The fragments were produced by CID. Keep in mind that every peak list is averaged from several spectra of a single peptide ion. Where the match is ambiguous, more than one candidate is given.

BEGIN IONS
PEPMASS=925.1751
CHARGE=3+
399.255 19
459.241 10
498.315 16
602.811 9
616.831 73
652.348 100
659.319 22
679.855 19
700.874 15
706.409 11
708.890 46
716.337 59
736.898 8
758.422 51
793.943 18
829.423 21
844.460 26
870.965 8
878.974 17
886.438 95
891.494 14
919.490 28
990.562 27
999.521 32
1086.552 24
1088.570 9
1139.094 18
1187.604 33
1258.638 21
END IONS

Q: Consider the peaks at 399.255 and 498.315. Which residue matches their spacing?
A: Delta = 99.060; match: valine (V) (residue mass 99.068).

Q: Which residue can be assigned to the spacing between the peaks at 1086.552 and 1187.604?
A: The match is threonine (T): gap 101.052, residue mass 101.048.

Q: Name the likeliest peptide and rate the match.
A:
1) SVLVVAHNAVNQALVATSLGLGAEHFR, 0.99

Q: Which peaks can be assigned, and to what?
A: 652.35 b(13)²⁺, 886.44 y(8), 616.83 b(12)²⁺, 716.34 y(6), 758.42 b(15)²⁺, 708.89 b(14)²⁺, 1187.60 y(11), 999.52 y(9), 919.49 p-NH3³⁺, 990.56 b(10), 844.46 b(17)²⁺, 1086.55 y(10), 659.32 y(5), 1258.64 y(12), 829.42 y(7), 399.26 b(4), 793.94 b(16)²⁺, 878.97 b(18)-H2O²⁺, 498.32 b(5), 891.49 b(9), 706.41 b(7), 459.24 y(3)